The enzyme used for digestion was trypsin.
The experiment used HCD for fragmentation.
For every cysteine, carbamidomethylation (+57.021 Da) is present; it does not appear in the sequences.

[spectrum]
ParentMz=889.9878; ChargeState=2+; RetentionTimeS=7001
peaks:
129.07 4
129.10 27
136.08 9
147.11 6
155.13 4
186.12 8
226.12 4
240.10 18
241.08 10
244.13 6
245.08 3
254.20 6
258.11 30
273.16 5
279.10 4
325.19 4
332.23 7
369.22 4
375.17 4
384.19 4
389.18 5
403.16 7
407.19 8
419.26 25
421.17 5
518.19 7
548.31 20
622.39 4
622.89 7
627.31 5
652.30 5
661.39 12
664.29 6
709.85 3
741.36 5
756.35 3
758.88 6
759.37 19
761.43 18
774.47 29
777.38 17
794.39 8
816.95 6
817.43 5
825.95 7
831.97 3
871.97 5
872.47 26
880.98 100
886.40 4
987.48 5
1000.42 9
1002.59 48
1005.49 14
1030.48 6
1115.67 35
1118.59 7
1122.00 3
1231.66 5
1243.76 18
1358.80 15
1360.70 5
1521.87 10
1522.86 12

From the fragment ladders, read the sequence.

Precursor m/z 889.9878 at 2+ works out to 1777.961 Da neutral mass.

y fragments, read from the C-terminus, starting with one water and one proton (19.018):
y1 147.11: +128.09 = K
y3 332.23: +185.12 = a mass that would fit G + K
y4 419.26: +87.03 = S
y5 548.31: +129.05 = E
y6 661.39: +113.08 = L/I
y7 774.47: +113.08 = L/I
y9 1002.59: +228.12 = a mass that would fit D + L/I, or E + V
y10 1115.67: +113.08 = L/I
y11 1243.76: +128.09 = K
y12 1358.80: +115.04 = D
y13 1521.87: +163.07 = Y
Beyond the last y ion, up to the whole peptide (MH+): 257.10 = a mass that would fit A + W, or C(+57.02) + P, or E + Q

Beginning at a proton (1.007), read the b ions from the N-terminus:
b2 258.11: +257.10 = a mass that would fit A + W, or C(+57.02) + P, or E + Q
b3 421.17: +163.06 = Y
b5 664.29: +243.12 = a mass that would fit D + K, or G + W, or R + S
b6 777.38: +113.09 = L/I
b8 1005.49: +228.11 = a mass that would fit D + L/I, or E + V, or M + P
b10 1231.66: +226.17 = tentatively L/I + L/I
b11 1360.70: +129.04 = E

These steps get as far as [gap 257.10]YDKL[gap 228.11]LLES[gap 185.12]K, leaving the gaps open. Leu and Ile weigh the same, so both are written L.

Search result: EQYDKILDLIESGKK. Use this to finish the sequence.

EQ accounts for the 257.10 gap (calc. 257.101).
LD accounts for the 228.11 gap (calc. 228.111).
GK accounts for the 185.12 gap (calc. 185.116).
Peptide mass: 1777.946 Da (calculated).

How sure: 99%
Peak labels: y_1-18 at 129.10, immonium Y at 136.08, y_1 at 147.11, int. GK at 186.12, b_2-18 at 240.10, b_2-17 at 241.08, int. DK at 244.13, b_2 at 258.11, int. SGK at 273.16, int. YD at 279.10, y_3 at 332.23, b_3-18 at 403.16, int. YDK at 407.19, y_4 at 419.26, b_3 at 421.17, b_4-18 at 518.19, y_5 at 548.31, y_11^2 at 622.39, y_6 at 661.39, b_5 at 664.29, b_6-18 at 759.37, y_13^2 at 761.43, y_7 at 774.47, b_6 at 777.38, y_14-17^2 at 816.95, precursor-18^2 at 880.98, b_8-18 at 987.48, y_9 at 1002.59, b_8 at 1005.49, y_10 at 1115.67, b_10 at 1231.66, y_11 at 1243.76, y_12 at 1358.80, b_11 at 1360.70, y_13 at 1521.87, y_13+i at 1522.86